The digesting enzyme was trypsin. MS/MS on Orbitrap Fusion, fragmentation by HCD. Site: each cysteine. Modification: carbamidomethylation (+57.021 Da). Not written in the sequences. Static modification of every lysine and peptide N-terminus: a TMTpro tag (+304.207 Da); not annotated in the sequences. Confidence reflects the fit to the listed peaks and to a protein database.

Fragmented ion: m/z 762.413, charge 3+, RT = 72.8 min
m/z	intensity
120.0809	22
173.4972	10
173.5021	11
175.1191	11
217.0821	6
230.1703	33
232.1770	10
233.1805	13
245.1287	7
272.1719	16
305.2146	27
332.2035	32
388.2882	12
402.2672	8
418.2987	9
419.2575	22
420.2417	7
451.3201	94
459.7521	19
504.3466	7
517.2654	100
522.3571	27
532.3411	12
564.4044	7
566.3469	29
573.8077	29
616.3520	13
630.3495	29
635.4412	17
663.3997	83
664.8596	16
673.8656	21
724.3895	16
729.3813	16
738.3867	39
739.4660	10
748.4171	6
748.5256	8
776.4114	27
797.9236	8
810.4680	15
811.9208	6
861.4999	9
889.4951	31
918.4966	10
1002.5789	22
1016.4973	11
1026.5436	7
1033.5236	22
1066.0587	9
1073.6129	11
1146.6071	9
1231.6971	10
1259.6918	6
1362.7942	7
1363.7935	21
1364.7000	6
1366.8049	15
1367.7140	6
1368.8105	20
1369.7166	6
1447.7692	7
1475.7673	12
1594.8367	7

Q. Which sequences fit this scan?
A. DRINDDLISEFPDK
Certainty: 99%

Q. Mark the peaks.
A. 451.3201: y1; 566.3469: y2; 663.3997: y3; 332.2035: y3^2; 810.4680: y4; 1026.5436: y6; 420.2417: b1; 918.4966: b5; 459.7521: b5^2; 1033.5236: b6; 517.2654: b6^2; 1146.6071: b7; 573.8077: b7^2; 1259.6918: b8; 630.3495: b8^2; 673.8656: b9^2; 1475.7673: b10; 738.3867: b10^2; 811.9208: b11^2; 1016.4973: b6-NH3; 664.8596: b9-H2O^2; 729.3813: b10-H2O^2; 1231.6971: a8; 1447.7692: a10; 217.0821: int(SE); 245.1287: int(FP); 120.0809: imm(F); 305.2146: intact tag

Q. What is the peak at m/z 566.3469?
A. That's y2 at m/z 566.3469, in other words the last 2 residues (DK), charge 1+.